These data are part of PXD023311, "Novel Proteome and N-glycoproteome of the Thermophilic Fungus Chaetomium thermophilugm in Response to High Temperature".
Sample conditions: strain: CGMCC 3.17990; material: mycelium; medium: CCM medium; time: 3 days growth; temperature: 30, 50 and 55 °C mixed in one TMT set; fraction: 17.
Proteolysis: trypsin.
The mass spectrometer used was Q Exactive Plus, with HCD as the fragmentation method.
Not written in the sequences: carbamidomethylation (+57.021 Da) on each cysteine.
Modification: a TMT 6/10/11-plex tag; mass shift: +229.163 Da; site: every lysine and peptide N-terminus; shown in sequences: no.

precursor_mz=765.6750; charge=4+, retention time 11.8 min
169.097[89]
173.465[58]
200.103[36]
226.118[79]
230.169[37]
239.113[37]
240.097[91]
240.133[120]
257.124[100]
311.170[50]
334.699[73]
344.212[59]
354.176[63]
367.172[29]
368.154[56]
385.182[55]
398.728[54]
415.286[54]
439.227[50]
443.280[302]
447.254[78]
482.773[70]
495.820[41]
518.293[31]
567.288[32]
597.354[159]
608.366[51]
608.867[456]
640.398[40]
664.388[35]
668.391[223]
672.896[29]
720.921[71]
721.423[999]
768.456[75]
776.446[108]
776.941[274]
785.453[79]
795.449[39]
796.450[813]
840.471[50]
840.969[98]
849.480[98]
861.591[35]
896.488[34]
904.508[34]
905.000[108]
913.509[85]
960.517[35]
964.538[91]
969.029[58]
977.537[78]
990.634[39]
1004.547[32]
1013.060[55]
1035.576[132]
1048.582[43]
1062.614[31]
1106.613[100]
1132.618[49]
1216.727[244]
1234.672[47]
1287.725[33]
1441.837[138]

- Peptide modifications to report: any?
  Nope.

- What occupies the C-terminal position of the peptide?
  K, lysine.

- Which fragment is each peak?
  PA internal = 169.097 | AQ internal = 200.103 | QP internal = 226.118 | intact tag = 230.169 | PAA internal = 240.133 | QQ internal = 257.124 | PAAA internal = 311.170 | b1 = 344.212 | QQP internal = 354.176 | QQQ internal = 385.182 | a2 = 415.286 | PAAAQ internal = 439.227 | b2 = 443.280 | y4²⁺ = 495.820 | PAAAQQ internal = 567.288 | b4 = 597.354 | y6²⁺ = 608.867 | a5 = 640.398 | y7-NH3²⁺ = 664.388 | b5 = 668.391 | y7²⁺ = 672.896 | y8²⁺ = 721.423 | a6 = 768.456 | y9-H2O²⁺ = 776.446 | y9-NH3²⁺ = 776.941 | y9²⁺ = 785.453 | b6 = 796.450 | y10-H2O²⁺ = 840.471 | y10-NH3²⁺ = 840.969 | y10²⁺ = 849.480 | y3 = 861.591 | y11-H2O²⁺ = 904.508 | y11-NH3²⁺ = 905.000 | y11²⁺ = 913.509 | b8 = 964.538 | y12-NH3²⁺ = 969.029 | y12²⁺ = 977.537 | y4 = 990.634 | y13-NH3²⁺ = 1004.547 | y13²⁺ = 1013.060 | b9 = 1035.576 | y14²⁺ = 1048.582 | b10 = 1106.613 | y16²⁺ = 1132.618 | y6 = 1216.727 | b11 = 1234.672 | y8 = 1441.837

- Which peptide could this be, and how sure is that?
    NVPGAQPAAAQQQQPQPEEQKK	99%

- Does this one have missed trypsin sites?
  Missed cleavage count: 1; located after K21.